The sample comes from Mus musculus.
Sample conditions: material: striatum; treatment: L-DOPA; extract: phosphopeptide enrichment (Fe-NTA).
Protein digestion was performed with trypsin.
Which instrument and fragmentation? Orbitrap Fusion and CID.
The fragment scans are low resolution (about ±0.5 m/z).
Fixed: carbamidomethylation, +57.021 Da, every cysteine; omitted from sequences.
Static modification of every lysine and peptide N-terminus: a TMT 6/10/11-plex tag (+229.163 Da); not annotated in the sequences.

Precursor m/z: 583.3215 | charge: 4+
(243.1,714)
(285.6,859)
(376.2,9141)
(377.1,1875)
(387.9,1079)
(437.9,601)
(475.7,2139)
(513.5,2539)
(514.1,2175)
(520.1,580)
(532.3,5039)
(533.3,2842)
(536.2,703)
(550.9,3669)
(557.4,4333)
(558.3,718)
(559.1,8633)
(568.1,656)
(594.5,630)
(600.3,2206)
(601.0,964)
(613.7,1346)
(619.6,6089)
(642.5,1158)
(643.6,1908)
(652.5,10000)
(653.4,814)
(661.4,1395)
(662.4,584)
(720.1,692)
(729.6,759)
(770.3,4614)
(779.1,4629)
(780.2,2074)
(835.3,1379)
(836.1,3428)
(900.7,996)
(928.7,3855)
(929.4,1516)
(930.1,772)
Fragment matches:
376.2  y_1+ +K
532.3  y_3+ +GV
661.4  y_4+ +E
387.9  y_5++ +L
642.5  b_7++
729.6  b_9++ +SS
779.1  b_10++ +V
835.3  b_11++ +L
928.7  b_13++ +EG
437.9  b_4-H3PO4++
536.2  b_6-H3PO4++
929.4  b_14-H3PO4++
559.1  prec-H3PO4++++
377.1  y_1+ iso1
662.4  y_4+ iso1
Hits:
#1 MSKS[+79.9663]PVDSSVLEGVK (confidence 70%)
#2 MS[+79.9663]KSPVDSSVLEGVK (confidence 15%)
#3 MSKSPVDS[+79.9663]SVLEGVK (confidence 5%)
#4 MSKSPVDSS[+79.9663]VLEGVK (confidence 5%)
Too few site-determining ions to place the modification firmly.
Neutral mass: 2329.257 Da